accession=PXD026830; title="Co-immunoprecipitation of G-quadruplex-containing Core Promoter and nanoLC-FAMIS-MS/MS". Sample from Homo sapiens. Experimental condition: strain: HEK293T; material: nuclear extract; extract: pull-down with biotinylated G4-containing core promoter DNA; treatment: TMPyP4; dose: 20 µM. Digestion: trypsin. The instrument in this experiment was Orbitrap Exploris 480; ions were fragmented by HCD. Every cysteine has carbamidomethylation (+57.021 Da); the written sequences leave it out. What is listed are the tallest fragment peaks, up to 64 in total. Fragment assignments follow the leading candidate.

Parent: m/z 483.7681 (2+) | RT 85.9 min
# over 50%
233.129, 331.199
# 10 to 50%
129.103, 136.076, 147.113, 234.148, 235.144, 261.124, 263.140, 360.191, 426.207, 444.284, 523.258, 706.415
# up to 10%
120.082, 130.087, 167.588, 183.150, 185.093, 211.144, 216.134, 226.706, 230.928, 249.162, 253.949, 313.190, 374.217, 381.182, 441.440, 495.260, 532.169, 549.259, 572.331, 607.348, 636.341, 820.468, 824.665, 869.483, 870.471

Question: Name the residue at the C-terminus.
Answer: Lysine, written K.

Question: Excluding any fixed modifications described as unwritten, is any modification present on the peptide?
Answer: No, there is none to report.

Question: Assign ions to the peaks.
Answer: 129.103 y1-H2O | 130.087 y1-NH3 | 136.076 imm. Y | 147.113 y1 | 183.150 int IP-CO | 185.093 int PS | 211.144 int IP | 216.134 y2-H2O | 233.129 a2 | 234.148 y2 | 235.144 int YV-CO | 261.124 b2 | 263.140 int YV | 313.190 y3-H2O | 331.199 y3 | 360.191 b3 | 426.207 int YVY | 444.284 y4 | 495.260 a4 | 523.258 b4 | 607.348 y5 | 636.341 b5 | 706.415 y6 | 869.483 y7

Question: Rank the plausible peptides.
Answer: PYVYIPSK (confidence 0.99)

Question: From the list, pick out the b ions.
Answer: b2, b3, b4 and b5.

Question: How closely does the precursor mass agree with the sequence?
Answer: Expected m/z 483.7684; deviation -0.6 ppm.

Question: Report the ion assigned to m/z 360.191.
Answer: The ion observed at m/z 360.191 is b3. It represents the first 3 residues (PYV), charge 1+.